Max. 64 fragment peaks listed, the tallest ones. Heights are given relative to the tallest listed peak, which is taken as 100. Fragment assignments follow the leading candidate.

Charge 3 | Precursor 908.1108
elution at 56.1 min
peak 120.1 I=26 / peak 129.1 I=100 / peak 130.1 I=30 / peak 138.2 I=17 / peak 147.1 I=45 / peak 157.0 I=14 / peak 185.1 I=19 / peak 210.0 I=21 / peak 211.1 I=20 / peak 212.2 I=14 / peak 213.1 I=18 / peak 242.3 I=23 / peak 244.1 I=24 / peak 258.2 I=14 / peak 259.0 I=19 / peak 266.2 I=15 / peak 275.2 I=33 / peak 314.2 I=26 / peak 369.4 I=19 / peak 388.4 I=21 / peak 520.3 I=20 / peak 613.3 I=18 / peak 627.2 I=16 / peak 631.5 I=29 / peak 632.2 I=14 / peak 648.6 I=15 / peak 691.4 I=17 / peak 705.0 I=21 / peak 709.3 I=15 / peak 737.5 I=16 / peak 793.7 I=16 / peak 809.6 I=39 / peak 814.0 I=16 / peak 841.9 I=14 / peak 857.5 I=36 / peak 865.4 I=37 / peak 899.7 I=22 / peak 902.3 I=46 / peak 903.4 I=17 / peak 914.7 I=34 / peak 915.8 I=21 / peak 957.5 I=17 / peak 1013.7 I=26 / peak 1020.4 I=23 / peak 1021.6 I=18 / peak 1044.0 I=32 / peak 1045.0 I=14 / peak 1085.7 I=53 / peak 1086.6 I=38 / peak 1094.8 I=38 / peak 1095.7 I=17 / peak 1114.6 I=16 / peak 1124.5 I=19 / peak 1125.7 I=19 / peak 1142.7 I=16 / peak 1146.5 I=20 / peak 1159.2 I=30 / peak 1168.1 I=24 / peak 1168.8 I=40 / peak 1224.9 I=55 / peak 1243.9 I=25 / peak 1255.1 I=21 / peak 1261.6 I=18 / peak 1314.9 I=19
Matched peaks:
- y1, 147.1
- y2, 275.2
- y2^2, 138.2
- y3, 388.4
- y9, 1114.6
- y17^2, 1020.4
- b2, 244.1
- b4, 520.3
- b18^2, 1094.8
- b19^2, 1168.1
- b20^2, 1224.9
- y1-H2O, 129.1
- y12-H2O^2, 705.0
- b16-H2O^2, 957.5
- b18-H2O^2, 1085.7
- b19-H2O^2, 1159.2
- imm F, 120.1
ID: ENEFYMQLLQQALPPEQQM[Oxidation]LQK - very likely, 85%
Mods: oxidation on M19 | Chemical formula: C120H188N30O38S2 | Share of listed intensity explained: 35% | Bond coverage: 8 of 21 | Protein match: Macoilin (MACO1, Q8N5G2) | Taxon: Homo sapiens

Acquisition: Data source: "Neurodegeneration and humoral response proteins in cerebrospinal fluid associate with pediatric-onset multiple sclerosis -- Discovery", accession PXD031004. The material is from Homo sapiens. Conditions of this sample: material: cerebrospinal fluid; time: first demyelinating attack. The proteins underwent trypsin digestion. Mass spectrometer: Orbitrap Fusion. Fragment tolerance: 0.5 m/z.